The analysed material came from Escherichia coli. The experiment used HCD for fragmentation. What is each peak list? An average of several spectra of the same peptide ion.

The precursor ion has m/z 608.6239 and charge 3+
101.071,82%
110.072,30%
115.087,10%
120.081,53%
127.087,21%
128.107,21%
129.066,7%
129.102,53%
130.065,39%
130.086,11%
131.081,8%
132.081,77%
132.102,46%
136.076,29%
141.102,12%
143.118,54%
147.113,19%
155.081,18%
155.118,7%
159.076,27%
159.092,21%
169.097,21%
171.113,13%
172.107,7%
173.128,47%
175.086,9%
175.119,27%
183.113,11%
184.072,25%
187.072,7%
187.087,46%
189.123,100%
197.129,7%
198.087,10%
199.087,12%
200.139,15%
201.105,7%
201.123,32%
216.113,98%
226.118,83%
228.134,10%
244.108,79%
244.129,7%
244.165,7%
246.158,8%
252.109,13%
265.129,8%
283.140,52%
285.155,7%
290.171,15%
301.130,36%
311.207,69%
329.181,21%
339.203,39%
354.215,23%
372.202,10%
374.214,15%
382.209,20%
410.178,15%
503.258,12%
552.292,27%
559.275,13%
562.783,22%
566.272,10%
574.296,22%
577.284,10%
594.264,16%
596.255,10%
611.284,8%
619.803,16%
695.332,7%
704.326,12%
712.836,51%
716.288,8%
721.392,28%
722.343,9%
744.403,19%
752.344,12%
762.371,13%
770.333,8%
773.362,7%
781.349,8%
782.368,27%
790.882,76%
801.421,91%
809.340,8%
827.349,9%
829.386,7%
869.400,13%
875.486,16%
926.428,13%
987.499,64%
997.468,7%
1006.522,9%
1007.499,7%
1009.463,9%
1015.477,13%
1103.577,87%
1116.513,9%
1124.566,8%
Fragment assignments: y(1) +R (175.119), y(2) +A (246.158), y(3) +Q (374.214), y(4) +E (503.258), y(5) +A (574.296), y(7) +GL (744.403), y(8) +G (801.421), y(9) +W (987.499), y(10) +H (1124.566), y(10)++ (562.783), y(11)++ +N (619.803), y(13)++ +GE (712.836), y(14)++ +V (762.371), y(15)++ +G (790.882), b(2) +GW (244.108), b(3) +G (301.130), y(13)-NH3++ (704.326), y(15)-NH3++ (782.368), b(8)-H2O++ (410.178), b(15)-NH3++ (781.349), a(2) (216.113), internal GGL (228.134), immonium Q (101.071), immonium H (110.072), immonium W (159.092)
Match: GWGVGENHWGGLAEQAR
Estimated probability: 0.99
Formula: C80H114N26O24
Bond coverage: 13 of 16
Protein match: Probable acrylyl-CoA reductase AcuI (acuI, P26646)
Protein positions: 87-103
Protein's organism: Escherichia coli